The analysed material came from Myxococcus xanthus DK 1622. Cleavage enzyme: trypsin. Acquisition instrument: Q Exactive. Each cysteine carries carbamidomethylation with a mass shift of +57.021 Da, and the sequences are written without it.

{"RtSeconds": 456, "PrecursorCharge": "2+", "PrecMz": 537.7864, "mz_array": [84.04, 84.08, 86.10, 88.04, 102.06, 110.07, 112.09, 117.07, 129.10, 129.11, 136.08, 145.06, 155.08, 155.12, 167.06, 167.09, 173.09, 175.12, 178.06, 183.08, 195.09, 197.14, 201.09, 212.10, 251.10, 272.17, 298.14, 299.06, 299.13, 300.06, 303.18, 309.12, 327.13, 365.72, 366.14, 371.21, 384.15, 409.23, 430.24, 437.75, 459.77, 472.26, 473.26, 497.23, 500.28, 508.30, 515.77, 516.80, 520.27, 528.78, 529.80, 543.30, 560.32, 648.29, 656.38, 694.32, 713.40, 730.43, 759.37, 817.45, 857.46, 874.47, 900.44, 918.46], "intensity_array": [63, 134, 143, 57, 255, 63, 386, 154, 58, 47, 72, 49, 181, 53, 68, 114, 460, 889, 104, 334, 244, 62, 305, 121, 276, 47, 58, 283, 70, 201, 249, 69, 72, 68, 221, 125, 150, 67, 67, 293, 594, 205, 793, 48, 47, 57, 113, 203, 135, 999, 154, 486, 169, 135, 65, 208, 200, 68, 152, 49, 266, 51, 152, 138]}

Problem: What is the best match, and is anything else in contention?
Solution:
#1 EAGSGLATGRR (0.99)

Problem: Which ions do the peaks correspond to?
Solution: 175.12 (y1), 560.32 (y5), 730.43 (y7), 365.72 (y7^2), 817.45 (y8), 409.23 (y8^2), 874.47 (y9), 437.75 (y9^2), 473.26 (y10^2), 201.09 (b2), 900.44 (b10), 371.21 (y3-17), 472.26 (y4-17), 543.30 (y5-17), 656.38 (y6-17), 713.40 (y7-17), 857.46 (y9-17), 183.08 (b2-18), 327.13 (b4-18), 384.15 (b5-18), 497.23 (b6-18), 102.06 (a1), 173.09 (a2), 528.78 (precursor-18^2), 117.07 (int. GS-28), 145.06 (int. GS), 84.04 (imm E-18), 86.10 (imm L/I), 112.09 (imm R-17), 129.11 (imm R)

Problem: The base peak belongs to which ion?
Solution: What appears at m/z 528.78 is precursor-18^2, namely the whole peptide after loss of water.